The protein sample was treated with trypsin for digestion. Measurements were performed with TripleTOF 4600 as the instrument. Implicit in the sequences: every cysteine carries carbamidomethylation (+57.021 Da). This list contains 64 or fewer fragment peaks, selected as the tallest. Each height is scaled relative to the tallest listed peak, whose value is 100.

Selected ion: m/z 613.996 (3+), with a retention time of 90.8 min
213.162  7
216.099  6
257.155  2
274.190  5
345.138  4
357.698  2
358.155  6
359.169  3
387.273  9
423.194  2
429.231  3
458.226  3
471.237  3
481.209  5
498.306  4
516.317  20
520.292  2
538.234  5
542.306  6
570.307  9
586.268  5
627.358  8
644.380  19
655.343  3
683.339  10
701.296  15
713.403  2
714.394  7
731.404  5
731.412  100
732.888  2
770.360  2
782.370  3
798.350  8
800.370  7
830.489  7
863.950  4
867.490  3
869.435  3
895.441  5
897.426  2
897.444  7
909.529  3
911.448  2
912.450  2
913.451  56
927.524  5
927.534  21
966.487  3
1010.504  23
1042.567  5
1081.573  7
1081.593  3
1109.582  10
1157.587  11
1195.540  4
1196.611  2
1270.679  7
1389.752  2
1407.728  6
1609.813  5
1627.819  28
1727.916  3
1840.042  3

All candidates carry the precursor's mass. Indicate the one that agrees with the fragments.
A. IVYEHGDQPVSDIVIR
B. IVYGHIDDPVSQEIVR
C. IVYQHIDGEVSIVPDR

Answer: B
b and y ions that find a matching peak: 5 for A, 20 for B and 5 for C.

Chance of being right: 0.99
Fragment annotation: 274.190: y2; 387.273: y3; 516.317: y4; 644.380: y5; 731.404: y6; 830.489: y7; 927.524: y8; 1042.567: y9; 1157.587: y10; 1270.679: y11; 1407.728: y12; 732.888: y13 2+; 1627.819: y14; 863.950: y15 2+; 213.162: b2; 570.307: b5; 913.451: b8; 1010.504: b9; 1109.582: b10; 1196.611: b11; 498.306: y4-H2O; 627.358: y5-NH3; 713.403: y6-H2O; 714.394: y6-NH3; 357.698: y6-NH3 2+; 909.529: y8-H2O; 1389.752: y12-H2O; 1609.813: y14-H2O; 895.441: b8-H2O; 1081.573: a10; 216.099: internal SQ; 358.155: internal YGH; 458.226: internal SQEI; 471.237: internal YGHI; 481.209: internal HIDD